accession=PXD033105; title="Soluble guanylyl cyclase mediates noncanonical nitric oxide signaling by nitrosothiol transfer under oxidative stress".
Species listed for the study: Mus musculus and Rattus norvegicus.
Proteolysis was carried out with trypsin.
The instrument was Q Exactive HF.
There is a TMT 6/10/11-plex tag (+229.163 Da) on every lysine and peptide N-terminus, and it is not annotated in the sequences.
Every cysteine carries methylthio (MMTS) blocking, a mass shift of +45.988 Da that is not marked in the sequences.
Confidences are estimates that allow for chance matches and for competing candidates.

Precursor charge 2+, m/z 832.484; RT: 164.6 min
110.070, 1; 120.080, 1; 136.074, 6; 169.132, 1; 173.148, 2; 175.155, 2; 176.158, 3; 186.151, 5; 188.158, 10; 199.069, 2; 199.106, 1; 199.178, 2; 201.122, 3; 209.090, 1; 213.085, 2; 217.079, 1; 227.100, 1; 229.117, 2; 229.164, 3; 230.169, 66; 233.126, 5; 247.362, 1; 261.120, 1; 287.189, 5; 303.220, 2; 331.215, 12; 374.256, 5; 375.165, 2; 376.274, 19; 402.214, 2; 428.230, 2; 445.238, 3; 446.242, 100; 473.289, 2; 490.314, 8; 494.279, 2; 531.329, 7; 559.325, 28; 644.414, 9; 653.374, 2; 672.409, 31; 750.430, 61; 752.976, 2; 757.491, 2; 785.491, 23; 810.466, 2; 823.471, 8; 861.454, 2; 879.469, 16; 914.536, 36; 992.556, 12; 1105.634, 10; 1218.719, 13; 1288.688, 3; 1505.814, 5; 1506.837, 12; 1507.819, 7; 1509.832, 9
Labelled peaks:
376.27: y1 +K
490.31: y2 +N
653.37: y3 +Y
750.43: y4 +P
879.47: y5 +E
992.56: y6 +L
1105.63: y7 +L
1218.72: y8 +L
331.22: b1 +T
446.24: b2 +D
559.33: b3 +L
672.41: b4 +L
785.49: b5 +L
914.54: b6 +E
1288.69: b9 +PYN
473.29: y2-NH3
861.45: y5-H2O
428.23: b2-H2O
303.22: a1
531.33: a3
644.41: a4
757.49: a5
823.47: precursor-H2O²⁺
199.11: internal EP-CO
201.12: internal DL-CO
209.09: internal EP-H2O
227.10: internal EP
229.12: internal DL
233.13: internal PY-CO
261.12: internal PY
375.17: internal PYN
136.07: Y immonium
230.17: intact tag
Best candidate: TDLLLEPYNK, probability 99%
Modifications: only the fixed ones
Formula: C71[13C]8H128N14[15N]2O22
Explained intensity: 85%
Cleavages seen: 9 of 9
Precursor neutral mass: 1662.953 Da
Residues whose order the peaks leave open: none